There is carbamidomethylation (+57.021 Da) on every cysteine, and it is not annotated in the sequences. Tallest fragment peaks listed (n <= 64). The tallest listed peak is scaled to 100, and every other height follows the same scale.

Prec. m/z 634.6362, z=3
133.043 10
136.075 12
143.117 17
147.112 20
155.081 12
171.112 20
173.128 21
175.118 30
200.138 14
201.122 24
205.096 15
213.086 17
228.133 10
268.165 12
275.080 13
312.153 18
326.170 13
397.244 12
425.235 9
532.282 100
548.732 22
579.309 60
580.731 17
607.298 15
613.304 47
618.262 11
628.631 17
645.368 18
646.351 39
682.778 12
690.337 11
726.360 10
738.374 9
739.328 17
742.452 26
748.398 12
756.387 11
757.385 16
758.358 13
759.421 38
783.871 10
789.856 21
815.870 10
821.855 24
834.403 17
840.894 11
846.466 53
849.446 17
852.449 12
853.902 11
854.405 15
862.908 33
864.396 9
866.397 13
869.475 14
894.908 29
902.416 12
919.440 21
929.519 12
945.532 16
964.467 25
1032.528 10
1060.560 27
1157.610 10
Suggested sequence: LGTDAGM[+15.9949]LAFEPATVNIK + a calcium ion in place of two protons (+37.947 Da) (site open)
Estimated confidence: 0.35
Observed mass: 1900.887 Da
Fragment ions:
147.112  y1
758.358  y14++
815.870  y15++
866.397  y16++
894.908  y17++
171.112  b2
726.360  y14-CH4SO++
783.871  y15-CH4SO++
834.403  y16-CH4SO++
862.908  y17-CH4SO++
143.117  a2
613.304  precursor-CH4SO+++
628.631  precursor-H2O+++

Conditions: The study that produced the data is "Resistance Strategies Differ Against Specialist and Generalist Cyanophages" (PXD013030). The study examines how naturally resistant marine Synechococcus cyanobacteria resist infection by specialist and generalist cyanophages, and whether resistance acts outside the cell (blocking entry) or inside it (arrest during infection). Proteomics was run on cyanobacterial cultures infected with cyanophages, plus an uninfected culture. Sample conditions: organism: Synechococcus; treatment: cyanophage infection. Digestion enzyme: trypsin. Which instrument and fragmentation? Q Exactive and HCD.